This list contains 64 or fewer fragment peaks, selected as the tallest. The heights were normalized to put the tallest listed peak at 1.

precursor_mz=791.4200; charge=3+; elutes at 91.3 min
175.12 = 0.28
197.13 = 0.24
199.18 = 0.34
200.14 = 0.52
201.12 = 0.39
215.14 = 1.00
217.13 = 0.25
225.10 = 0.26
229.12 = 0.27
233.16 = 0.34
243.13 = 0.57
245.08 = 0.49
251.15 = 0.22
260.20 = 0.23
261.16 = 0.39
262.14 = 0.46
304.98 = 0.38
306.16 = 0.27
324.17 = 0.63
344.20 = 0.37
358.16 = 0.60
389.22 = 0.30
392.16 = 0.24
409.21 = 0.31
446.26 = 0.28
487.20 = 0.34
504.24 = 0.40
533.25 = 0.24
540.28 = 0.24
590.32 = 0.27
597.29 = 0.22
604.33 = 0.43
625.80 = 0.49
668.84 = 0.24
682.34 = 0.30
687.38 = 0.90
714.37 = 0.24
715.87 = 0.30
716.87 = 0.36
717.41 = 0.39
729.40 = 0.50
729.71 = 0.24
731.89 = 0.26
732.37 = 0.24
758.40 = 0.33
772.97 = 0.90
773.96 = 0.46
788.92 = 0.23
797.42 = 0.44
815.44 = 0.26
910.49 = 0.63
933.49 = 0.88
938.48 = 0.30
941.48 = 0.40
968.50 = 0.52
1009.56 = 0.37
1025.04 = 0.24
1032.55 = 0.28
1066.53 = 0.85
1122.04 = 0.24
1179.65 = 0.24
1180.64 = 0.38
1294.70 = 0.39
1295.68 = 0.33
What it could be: {"VSHLYNNLHDGIVLFQLFDK": "99%"}
Molecular formula: C111H166N28O30
Precursor error: +2.4 ppm
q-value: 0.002
Neutral mass: 2371.238 Da
Residues the ladder does not order: V1-H3, Y5-L8, F15-L17, D19-K20
Interpreted peaks: {"910.49": "y7", "324.17": "b3", "968.50": "y16 2+", "625.80": "b11 2+", "262.14": "y2", "797.42": "y6", "941.48": "b8", "504.24": "int QLFD", "1294.70": "y11", "1009.56": "y8", "409.21": "y3", "389.22": "int LFQ", "682.34": "b12 2+", "306.16": "b3-H2O", "1025.04": "y17 2+", "597.29": "b10 2+"}

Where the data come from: Proteolytic enzyme: trypsin. Instrument and fragmentation method: Q Exactive HF-X, HCD.